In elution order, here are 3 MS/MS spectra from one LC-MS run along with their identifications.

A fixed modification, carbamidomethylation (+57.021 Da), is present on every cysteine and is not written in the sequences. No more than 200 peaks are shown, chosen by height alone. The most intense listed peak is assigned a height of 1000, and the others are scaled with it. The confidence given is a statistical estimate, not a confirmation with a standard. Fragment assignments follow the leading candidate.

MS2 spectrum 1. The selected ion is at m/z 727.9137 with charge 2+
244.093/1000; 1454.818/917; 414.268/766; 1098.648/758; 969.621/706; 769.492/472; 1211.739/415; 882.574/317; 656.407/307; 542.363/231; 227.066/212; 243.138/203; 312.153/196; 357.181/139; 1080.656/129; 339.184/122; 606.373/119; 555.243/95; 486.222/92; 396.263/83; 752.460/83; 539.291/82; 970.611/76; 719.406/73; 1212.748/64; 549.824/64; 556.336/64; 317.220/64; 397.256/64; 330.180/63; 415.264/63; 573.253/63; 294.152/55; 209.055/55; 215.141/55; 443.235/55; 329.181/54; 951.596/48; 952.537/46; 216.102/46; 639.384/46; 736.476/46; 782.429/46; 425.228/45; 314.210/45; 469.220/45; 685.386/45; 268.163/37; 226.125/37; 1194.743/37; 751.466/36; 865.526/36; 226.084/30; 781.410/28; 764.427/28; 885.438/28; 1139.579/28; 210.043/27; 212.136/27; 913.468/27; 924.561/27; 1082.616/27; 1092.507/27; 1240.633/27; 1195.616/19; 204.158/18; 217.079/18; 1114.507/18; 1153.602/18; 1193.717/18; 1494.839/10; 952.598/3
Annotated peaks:
  226.084 b2-H2O
  227.066 b2-NH3
  244.093 b2
  314.210 int. SIL
  317.220 y3
  329.181 a3
  357.181 b3
  396.263 y4-H2O
  414.268 y4
  486.222 b4
  542.363 y5
  549.824 y10(2+)
  555.243 b5-H2O
  573.253 b5
  606.373 y11(2+)
  639.384 y6-NH3
  656.407 y6
  719.406 prec-NH3(2+)
  752.460 y7-NH3
  769.492 y7
  781.410 b7-H2O
  882.574 y8
  913.468 b8
  951.596 y9-H2O
  952.598 y9-H2O 13C
  969.621 y9
  1080.656 y10-H2O
  1098.648 y10
  1193.717 y11-H2O
  1195.616 b11
  1211.739 y11
  1212.748 y11 13C
  1454.818 prec
Hits:
* DQIESILNKPGLK [0.99]

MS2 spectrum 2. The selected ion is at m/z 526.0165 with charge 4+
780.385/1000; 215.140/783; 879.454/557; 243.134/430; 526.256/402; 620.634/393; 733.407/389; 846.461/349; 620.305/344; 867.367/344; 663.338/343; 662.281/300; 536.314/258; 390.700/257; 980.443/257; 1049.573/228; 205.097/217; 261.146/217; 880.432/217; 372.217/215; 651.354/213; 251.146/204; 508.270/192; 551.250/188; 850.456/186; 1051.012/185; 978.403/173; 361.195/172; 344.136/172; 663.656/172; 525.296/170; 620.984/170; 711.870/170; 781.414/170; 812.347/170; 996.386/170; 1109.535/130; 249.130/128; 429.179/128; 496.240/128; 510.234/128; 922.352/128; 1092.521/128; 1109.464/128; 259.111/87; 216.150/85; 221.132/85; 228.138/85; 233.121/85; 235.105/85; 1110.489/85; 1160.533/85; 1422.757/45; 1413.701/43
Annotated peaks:
  215.140 a2
  243.134 b2
  372.217 y3-NH3
  390.700 y6(2+)
  536.314 y4
  620.305 y16(3+)
  620.634 y16(3+) 13C
  651.354 y5
  711.870 y12(2+)
  780.385 y6
  879.454 y7
  1049.573 y9
Hits:
* LEADLHNMQGLVEDFKNK [0.90]

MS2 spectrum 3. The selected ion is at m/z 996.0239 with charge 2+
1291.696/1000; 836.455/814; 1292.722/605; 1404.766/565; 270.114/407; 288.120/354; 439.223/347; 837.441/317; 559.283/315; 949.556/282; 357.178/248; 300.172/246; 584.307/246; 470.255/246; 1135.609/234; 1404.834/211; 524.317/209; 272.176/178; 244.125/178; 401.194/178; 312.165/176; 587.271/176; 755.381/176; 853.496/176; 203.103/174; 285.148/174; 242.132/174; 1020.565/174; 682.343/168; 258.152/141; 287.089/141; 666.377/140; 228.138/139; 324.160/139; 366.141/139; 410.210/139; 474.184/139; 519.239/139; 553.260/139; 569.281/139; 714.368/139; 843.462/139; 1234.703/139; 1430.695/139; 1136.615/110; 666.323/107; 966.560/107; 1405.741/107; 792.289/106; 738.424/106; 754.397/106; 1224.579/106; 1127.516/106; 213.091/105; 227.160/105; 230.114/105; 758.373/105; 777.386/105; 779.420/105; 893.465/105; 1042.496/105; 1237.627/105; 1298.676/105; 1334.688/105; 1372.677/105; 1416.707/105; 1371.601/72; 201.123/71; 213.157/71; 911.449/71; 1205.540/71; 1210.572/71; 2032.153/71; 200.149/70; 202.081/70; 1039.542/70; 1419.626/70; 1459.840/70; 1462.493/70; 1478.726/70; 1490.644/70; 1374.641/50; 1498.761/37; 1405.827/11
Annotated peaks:
  270.114 b3-H2O
  288.120 b3
  357.178 int. DALG
  439.223 y3
  569.281 b5-H2O
  587.271 b5
  682.343 b6-H2O
  779.420 y6
  836.455 y7
  843.462 y15-H2O(2+)
  949.556 y8
  1020.565 y9
  1135.609 y10
  1136.615 y10 13C
  1291.696 y12
  1404.766 y13
Hits:
* GTELWLGVDALGLNIYEK [0.90]

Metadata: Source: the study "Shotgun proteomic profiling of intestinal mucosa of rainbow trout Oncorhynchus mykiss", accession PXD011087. Sample from Oncorhynchus mykiss. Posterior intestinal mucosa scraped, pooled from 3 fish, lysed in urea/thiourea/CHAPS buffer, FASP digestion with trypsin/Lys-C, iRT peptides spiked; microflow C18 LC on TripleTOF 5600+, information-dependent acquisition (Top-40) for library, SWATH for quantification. Conditions of this sample: material: posterior intestinal mucosa; treatment: Yersinia ruckeri biotype 2 (A7959-11) bath exposure; time: 3 days post exposure; extract: FASP tryptic digest. Peptides were generated by digestion with trypsin. Acquisition instrument: TripleTOF 5600.